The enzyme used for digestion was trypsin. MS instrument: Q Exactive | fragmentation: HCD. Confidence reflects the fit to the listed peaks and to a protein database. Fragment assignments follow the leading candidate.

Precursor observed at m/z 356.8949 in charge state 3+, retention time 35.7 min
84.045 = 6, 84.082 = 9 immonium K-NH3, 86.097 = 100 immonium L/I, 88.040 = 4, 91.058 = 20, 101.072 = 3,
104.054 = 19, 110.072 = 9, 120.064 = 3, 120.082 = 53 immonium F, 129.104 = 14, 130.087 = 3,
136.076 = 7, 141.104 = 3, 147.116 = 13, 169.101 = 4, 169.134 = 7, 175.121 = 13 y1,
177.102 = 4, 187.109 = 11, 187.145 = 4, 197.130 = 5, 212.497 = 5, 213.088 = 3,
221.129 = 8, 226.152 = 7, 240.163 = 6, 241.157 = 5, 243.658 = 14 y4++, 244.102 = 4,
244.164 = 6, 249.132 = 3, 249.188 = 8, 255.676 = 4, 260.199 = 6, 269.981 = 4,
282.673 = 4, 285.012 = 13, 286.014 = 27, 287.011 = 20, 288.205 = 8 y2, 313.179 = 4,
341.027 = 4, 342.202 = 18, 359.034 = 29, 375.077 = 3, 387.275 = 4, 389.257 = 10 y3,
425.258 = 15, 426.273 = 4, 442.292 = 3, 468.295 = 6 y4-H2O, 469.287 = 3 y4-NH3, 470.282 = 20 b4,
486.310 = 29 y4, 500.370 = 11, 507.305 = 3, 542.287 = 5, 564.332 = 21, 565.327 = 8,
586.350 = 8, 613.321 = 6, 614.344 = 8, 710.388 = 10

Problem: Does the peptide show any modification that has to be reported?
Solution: Nope.

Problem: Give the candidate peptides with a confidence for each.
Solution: KPPFIPTIR
Assignment confidence: confident, 99%

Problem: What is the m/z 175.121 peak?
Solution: The signal at m/z 175.121 is annotated y1: the last residue (R), charge 1+.

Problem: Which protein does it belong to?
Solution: Serine/threonine-protein kinase N2 (PKN2, Q16513), residues 930 to 938.

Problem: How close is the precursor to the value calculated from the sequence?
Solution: Using the theoretical m/z of 356.8903, one obtains an error of +12.8 ppm.